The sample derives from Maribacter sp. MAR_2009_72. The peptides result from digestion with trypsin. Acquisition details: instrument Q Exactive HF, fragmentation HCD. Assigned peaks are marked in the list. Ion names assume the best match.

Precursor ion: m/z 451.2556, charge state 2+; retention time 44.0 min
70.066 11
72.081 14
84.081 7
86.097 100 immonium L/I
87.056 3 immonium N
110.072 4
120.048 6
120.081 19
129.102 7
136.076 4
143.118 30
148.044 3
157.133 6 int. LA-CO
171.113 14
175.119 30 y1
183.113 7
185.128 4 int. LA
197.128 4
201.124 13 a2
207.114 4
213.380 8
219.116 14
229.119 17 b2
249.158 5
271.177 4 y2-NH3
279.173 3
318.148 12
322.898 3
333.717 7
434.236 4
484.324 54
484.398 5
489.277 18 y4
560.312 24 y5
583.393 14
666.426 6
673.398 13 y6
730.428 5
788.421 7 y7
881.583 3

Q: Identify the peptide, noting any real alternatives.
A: LDLANSLR [fairly confident]
Apparently also in the isolation window: GLM[+15.9949]VPVIR, charge 2, m/z 450.77; its peaks: 171.113 b2, 318.148 b3, 484.324 y4, 583.393 y5, 730.428 y6